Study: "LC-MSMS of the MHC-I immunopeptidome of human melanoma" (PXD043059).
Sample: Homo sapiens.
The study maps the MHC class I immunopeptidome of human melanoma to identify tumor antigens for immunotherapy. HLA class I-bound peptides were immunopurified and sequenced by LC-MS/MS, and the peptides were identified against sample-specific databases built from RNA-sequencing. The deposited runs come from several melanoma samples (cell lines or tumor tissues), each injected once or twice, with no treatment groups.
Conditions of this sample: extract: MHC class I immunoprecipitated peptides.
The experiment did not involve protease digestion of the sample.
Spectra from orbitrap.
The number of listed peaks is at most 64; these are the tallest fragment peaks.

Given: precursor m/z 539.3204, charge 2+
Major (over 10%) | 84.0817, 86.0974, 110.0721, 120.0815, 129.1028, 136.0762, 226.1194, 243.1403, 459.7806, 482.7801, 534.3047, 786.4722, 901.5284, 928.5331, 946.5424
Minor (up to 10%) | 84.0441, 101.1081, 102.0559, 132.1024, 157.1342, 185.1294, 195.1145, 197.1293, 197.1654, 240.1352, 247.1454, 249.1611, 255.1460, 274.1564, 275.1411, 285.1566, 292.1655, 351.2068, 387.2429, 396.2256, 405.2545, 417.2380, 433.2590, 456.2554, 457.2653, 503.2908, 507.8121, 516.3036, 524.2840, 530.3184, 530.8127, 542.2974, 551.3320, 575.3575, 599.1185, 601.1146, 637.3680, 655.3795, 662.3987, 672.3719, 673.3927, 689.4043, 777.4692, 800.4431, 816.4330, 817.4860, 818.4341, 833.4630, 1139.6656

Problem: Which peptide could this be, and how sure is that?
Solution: KYLGINKEL
P(correct): 99%

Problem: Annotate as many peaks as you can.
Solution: 132.1024: y1; 503.2908: y4; 673.3927: y6; 786.4722: y7; 292.1655: b2; 405.2545: b3; 575.3575: b5; 689.4043: b6; 817.4860: b7; 946.5424: b8; 243.1403: y4-H2O++; 655.3795: y6-H2O; 274.1564: b2-H2O; 275.1411: b2-NH3; 387.2429: b3-H2O; 672.3719: b6-NH3; 928.5331: b8-H2O; 101.1081: a1; 530.3184: p-H2O++; 530.8127: p-NH3++; 285.1566: internal GIN; 84.0441: imm. E-H2O; 84.0817: imm. K-NH3; 86.0974: imm. L/I; 102.0559: imm. E; 136.0762: imm. Y